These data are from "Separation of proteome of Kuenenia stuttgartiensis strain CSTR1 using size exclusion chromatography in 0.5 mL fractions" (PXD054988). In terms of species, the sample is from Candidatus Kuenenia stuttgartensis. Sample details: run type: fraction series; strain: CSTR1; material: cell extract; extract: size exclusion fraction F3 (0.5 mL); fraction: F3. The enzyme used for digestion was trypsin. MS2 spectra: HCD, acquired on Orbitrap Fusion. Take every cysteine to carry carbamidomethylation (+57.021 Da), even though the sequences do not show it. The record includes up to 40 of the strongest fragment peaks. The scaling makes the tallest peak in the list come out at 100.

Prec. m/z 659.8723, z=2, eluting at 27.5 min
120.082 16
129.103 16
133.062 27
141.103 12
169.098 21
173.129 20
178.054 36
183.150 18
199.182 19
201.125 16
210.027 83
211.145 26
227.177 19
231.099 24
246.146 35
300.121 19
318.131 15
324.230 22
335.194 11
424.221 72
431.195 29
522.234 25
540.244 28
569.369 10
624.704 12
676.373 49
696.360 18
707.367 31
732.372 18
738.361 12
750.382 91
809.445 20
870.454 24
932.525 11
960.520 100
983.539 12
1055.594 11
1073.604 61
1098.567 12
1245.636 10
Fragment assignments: 960.520 is b9; 750.382 is b7; 424.221 is b8²⁺; 1073.604 is b10; 246.146 is y2; 540.244 is b5; 133.062 is y1; 211.145 is int. PI; 522.234 is b5-H2O; 324.230 is int. IPI; 227.177 is int. IL; 199.182 is int. IL-CO; 732.372 is b7-H2O; 183.150 is int. PI-CO; 1055.594 is b10-H2O; 932.525 is a9; 569.369 is y5
Possible identities: {"EAHTTPIPILIN": "confident"}
Modifications: none
Calculated mass: 1317.7293 Da
Mass error: +0.6 ppm
Share of listed intensity explained: 53%
Cleavages seen: 6 of 11
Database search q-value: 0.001
Neutral mass: 1317.730 Da
Residues whose order the peaks leave open: E1-T5, P6-I7